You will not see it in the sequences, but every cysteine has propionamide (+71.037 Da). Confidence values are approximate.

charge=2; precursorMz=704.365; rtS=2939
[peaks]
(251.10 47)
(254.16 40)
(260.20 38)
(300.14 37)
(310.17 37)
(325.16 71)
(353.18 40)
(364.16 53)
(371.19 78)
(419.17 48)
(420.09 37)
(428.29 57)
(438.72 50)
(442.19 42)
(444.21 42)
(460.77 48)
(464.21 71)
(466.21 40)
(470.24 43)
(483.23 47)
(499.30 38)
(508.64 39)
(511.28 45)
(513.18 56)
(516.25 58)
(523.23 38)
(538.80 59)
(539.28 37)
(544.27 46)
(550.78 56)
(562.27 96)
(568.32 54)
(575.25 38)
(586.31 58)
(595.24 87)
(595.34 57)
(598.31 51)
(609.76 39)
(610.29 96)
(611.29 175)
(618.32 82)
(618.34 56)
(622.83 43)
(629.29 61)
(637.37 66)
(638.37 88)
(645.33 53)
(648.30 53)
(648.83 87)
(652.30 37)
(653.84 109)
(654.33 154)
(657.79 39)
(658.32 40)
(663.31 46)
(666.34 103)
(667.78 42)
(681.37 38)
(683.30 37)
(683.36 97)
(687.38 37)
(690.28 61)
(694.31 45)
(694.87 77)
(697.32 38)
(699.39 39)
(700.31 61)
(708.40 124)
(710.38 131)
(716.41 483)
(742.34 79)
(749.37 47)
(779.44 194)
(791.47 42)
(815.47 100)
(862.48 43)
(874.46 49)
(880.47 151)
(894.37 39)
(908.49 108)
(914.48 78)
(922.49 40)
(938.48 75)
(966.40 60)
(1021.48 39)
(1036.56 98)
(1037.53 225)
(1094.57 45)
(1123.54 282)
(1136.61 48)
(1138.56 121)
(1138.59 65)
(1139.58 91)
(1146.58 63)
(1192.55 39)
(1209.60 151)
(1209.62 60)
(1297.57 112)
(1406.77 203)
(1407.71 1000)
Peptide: TPATEEAAYLVSR - 99%
PTMs: none
Share of listed intensity explained: 29%
Bonds covered: 9 of 12
Residues the ladder does not order: Y9-V11, S12-R13
Assigned peaks: y_5 (637.37) | y_6 +A (708.40) | y_7 +A (779.44) | y_8 +E (908.49) | y_9 +E (1037.53) | y_10 +T (1138.56) | y_11 +A (1209.60) | y_12^2 +P (653.84) | b_4 (371.19) | b_7 +EEA (700.31) | b_11 (1146.58) | y_12-NH3^2 (645.33) | b_4-H2O (353.18) | p (1407.71)

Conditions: organism=Homo sapiens. Conditions of this sample: material: cerebral cortex; clinical group: Alzheimer disease; extract: sarkosyl-insoluble fraction. Enzyme: trypsin. Instrument | timsTOF Pro.